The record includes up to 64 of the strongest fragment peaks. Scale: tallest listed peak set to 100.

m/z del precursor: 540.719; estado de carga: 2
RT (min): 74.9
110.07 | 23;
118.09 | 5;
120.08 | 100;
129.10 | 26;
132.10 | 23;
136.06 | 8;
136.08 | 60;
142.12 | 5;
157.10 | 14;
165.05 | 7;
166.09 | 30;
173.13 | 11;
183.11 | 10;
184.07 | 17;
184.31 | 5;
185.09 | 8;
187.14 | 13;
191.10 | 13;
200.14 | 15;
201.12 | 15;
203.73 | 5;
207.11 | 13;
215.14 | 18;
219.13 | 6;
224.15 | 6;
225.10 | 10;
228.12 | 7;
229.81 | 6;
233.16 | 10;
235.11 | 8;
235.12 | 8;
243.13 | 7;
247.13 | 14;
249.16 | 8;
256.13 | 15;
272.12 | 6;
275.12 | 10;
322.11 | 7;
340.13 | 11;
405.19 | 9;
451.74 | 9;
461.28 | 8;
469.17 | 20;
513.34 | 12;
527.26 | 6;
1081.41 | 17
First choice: SHDEMFSDI
Conf.: 0.99
Competing matches: none
Molecular formula: C45H65N11O18S; Calculated mass: 1079.4230 Da; Share of listed intensity explained: 31%; Bonds covered: 5 of 8; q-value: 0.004; Protein match: Translationally-controlled tumor protein (TPT1, P13693); Residues: 9-17; Measured neutral mass: 1079.423 Da; Order taken from the database: S1-H2, M5-S7
Annotated peaks:
110.07	H immonium
120.08	F immonium
132.10	y(1)
225.10	b(2)
247.13	y(2)
322.11	b(3)-H2O
340.13	b(3)
469.17	b(4)

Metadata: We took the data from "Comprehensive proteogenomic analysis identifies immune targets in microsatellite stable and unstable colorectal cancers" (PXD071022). Sample from Homo sapiens. Sample conditions: material: primary tumor tissue (colon); clinical group: colorectal adenocarcinoma; extract: HLA class I peptides (W6/32 immunoprecipitation). Protease treatment was omitted before the peptides were measured. The spectra were recorded on Orbitrap Ascend.